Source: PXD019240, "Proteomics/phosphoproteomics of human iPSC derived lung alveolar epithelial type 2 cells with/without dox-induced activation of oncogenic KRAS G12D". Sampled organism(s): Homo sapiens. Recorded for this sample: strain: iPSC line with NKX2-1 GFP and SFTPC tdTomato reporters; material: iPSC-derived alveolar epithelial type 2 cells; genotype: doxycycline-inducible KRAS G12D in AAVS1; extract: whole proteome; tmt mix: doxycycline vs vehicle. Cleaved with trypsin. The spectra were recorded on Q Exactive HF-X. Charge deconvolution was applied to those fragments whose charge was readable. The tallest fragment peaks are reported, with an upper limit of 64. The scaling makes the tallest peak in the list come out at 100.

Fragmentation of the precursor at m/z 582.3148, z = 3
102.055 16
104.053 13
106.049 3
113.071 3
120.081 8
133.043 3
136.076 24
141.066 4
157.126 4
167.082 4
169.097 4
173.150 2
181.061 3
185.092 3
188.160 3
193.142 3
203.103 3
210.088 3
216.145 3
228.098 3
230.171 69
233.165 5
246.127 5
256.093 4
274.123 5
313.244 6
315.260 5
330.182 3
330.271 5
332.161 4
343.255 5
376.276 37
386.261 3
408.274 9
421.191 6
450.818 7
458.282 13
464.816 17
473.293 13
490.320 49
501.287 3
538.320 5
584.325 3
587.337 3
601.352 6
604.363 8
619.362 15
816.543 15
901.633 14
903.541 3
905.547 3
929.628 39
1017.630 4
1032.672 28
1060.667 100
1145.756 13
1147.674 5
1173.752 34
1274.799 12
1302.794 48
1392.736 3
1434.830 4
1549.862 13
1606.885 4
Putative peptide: FIC[+57.0215]IYPAYLNNK[+229.1629] - tentative
Precursor neutral mass: 1743.923 Da
Peak identities:
- Imm-F, 120.081
- Imm-C(cam), 133.043
- Imm-Y, 136.076
- tag ion, 230.171
- a2, 233.165
- y1, 376.276
- b3, 421.191
- y2-NH3, 473.293
- y2, 490.320
- y3-NH3, 587.337
- y3, 604.363